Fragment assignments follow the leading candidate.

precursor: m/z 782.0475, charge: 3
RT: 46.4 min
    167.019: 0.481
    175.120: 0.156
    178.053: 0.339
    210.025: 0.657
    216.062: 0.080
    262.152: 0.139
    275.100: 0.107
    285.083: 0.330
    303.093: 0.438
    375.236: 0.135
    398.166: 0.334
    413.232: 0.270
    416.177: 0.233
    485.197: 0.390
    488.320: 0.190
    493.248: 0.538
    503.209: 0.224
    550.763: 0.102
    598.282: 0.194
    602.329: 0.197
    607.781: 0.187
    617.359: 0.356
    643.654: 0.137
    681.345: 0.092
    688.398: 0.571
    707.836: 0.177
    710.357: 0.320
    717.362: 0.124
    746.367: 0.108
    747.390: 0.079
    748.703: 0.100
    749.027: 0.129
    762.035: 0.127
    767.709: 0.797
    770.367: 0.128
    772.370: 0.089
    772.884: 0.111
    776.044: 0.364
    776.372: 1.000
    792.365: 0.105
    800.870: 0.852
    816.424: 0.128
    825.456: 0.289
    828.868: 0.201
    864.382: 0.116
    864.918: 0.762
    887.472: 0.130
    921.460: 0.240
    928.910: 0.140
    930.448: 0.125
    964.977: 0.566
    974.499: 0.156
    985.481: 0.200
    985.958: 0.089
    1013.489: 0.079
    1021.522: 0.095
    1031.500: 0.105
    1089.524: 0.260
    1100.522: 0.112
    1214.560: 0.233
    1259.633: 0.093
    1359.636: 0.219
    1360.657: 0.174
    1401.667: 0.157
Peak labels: 175.120 = y1 | 262.152 = y2 | 375.236 = y3 | 488.320 = y4 | 617.359 = y5 | 688.398 = y6 | 825.456 = y7 | 413.232 = y7^2 | 985.481 = y8 | 493.248 = y8^2 | 1100.522 = y9 | 550.763 = y9^2 | 1214.560 = y10 | 607.781 = y10^2 | 707.836 = y12^2 | 772.370 = y13^2 | 800.870 = y14^2 | 864.918 = y15^2 | 921.460 = y16^2 | 964.977 = y17^2 | 1021.522 = y18^2 | 681.345 = y18^3 | 710.357 = y19^3 | 748.703 = y20^3 | 216.062 = b2 | 303.093 = b3 | 416.177 = b4 | 503.209 = b5 | 930.448 = b9 | 1031.500 = b10 | 1359.636 = b13 | 828.868 = b15^2 | 864.382 = b16^2 | 928.910 = b17^2 | 792.365 = y14-NH3^2 | 285.083 = b3-H2O | 398.166 = b4-H2O | 485.197 = b5-H2O | 598.282 = b6-H2O | 1013.489 = b10-H2O | 275.100 = a3 | 776.044 = precursor-H2O^3 | 776.372 = precursor-NH3^3
Possible peptides: {"[Carbamyl]-GDSLSLKGETVNDC[Carbamidomethyl]HAEIISR": "probable, 85%"}
Molecular formula: C95H158N30O37S
Calculated monoisotopic mass: 2343.1125 Da
Mass error: +3.5 ppm
Intensity explained: 72%
Protein match: Double-stranded RNA-specific adenosine deaminase (ADAR, P55265)
Stretches of unproven order: none

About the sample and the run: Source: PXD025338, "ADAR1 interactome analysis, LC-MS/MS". The biological source of the sample is Homo sapiens. Sample conditions: strain: HEK-293T; material: cells. The digesting enzyme was trypsin. Mass spectrometer: Q Exactive. Fragmentation method: HCD.